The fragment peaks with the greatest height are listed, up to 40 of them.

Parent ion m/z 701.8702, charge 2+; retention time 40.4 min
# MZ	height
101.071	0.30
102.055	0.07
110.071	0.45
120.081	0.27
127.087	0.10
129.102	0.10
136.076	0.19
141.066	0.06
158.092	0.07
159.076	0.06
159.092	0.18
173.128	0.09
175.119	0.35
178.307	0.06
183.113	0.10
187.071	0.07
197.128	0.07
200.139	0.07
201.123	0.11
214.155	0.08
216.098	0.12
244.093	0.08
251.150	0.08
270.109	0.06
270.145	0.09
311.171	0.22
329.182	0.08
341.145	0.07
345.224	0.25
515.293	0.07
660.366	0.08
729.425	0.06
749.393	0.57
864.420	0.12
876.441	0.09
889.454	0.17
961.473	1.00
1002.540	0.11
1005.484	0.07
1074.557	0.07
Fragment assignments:
175.119,y1
345.224,y3
749.393,y7
864.420,y8
961.473,y9
1074.557,y10
201.123,b2
329.182,b3
158.092,y1-NH3
183.113,b2-H2O
311.171,b3-H2O
173.128,a2
159.076,internal EG-CO
187.071,internal EG
216.098,internal SQ
244.093,internal DGA
270.109,internal PDG
341.145,internal PDGA
101.071,imm Q
102.055,imm E
120.081,imm F
Top candidate: ISQIPDGAFEGLR
Probability correct: 98%
Molecular formula: C62H99N17O20
Error: +0.4 ppm
Intensity explained: 65%
Species: Scylla paramamosain
Observed mass: 1401.726 Da

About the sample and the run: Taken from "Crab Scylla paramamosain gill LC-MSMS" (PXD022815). The sample derives from Scylla paramamosain. Peptides were generated by digestion with trypsin. The fragmentation method was HCD, and the measurements were made on Orbitrap Fusion Lumos.